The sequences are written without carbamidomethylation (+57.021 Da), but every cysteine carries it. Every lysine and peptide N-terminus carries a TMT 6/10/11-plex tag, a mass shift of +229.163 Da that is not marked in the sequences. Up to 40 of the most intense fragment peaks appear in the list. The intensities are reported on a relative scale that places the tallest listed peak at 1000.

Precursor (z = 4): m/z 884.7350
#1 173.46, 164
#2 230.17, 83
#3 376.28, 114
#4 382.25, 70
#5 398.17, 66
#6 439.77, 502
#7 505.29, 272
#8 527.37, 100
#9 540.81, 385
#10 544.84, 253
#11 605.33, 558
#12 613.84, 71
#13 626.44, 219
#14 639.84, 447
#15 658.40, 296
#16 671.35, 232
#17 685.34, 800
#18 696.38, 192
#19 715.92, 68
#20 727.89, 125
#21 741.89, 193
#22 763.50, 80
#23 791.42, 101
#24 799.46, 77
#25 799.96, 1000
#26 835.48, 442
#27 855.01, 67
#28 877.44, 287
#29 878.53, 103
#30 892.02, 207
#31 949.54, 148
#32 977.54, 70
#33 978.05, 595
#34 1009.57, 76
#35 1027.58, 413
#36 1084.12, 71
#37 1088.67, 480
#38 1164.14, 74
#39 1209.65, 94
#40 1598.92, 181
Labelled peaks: {"376.28": "y1", "1088.67": "y5", "544.84": "y5++", "658.40": "y7++", "715.92": "y8++", "1598.92": "y10", "799.96": "y10++", "835.48": "y11++", "892.02": "y12++", "949.54": "y13++", "978.05": "y14++", "1027.58": "y15++", "1084.12": "y16++", "1164.14": "y17++", "527.37": "b3", "626.44": "b4", "763.50": "b5", "382.25": "b5++", "878.53": "b6", "439.77": "b6++", "1009.57": "b7", "505.29": "b7++", "540.81": "b8++", "1209.65": "b9", "605.33": "b9++", "685.34": "b10++", "741.89": "b11++", "791.42": "b12++", "877.44": "b14++", "398.17": "PADN internal", "230.17": "intact tag"}
Proposed sequence: LALVHDMAECIVGDIAPADNIPKEEK [99%]
Precursor mass error: +2.1 ppm
Organism: Homo sapiens
Measured neutral mass: 3534.911 Da
Stretches of unproven order: L1-L3, P17-A18, N20-I21, P22-E25

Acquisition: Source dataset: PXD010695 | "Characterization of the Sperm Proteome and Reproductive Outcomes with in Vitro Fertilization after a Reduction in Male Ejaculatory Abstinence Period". Derived from Homo sapiens. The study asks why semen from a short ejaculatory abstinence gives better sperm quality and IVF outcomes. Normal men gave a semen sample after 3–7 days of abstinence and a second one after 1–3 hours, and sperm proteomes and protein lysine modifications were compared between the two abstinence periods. Recorded for this sample: material: sperm from semen; clinical group: normal. For digestion, trypsin was used. Measured on Orbitrap Fusion (HCD).